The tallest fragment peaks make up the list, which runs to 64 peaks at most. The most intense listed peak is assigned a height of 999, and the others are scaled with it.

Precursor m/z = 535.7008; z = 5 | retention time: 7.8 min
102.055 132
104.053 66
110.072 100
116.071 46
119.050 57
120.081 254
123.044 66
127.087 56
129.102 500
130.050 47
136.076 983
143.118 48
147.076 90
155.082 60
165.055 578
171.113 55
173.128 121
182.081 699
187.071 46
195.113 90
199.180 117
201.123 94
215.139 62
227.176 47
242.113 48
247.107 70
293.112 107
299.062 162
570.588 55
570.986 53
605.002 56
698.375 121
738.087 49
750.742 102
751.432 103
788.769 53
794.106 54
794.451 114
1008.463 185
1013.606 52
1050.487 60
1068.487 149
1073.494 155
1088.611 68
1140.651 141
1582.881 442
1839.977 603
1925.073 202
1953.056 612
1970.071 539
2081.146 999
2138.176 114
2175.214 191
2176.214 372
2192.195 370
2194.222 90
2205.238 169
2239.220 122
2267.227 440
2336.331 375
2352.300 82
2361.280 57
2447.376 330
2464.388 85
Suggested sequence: VTPRRPFEKSRLDQELKLIGEY
Assignment confidence: 90%
PTMs: none
Monoisotopic mass: 2673.4602 Da
Mass error: +2.8 ppm
Intensity explained: 49%
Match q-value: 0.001
Taxon: Mus musculus
Precursor neutral mass: 2673.468 Da
Fragment assignments: y1 182.081; b2 201.123; b13 1582.881; b14^3+ 570.986; b15 1839.977; b16 1953.056; b17 2081.146; b18 2194.222; y2-H2O 293.112; b18-H2O 2176.214; b18-H2O^2+ 1088.611; a2 173.128; a16 1925.073; int. IG-CO 143.118; int. IG 171.113; int. GE 187.071; int. LI-CO 199.180; int. LI 227.176; Imm-E 102.055; Imm-F 120.081; Imm-Y 136.076

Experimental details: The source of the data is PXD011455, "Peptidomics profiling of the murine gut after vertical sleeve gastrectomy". Origin (species): Mus musculus. Tissue homogenised in 6M guanidine HCl, proteins precipitated with 80% acetonitrile, HLB micro-elution SPE, reduction and alkylation; nano and normal flow LC-MS/MS on Ultimate 3000 with Q Exactive Plus, data-dependent acquisition, intact peptide search. Conditions of this sample: extract: 80% acetonitrile supernatant, HLB solid phase extraction, reduced and alkylated peptides. Protease digestion: not performed.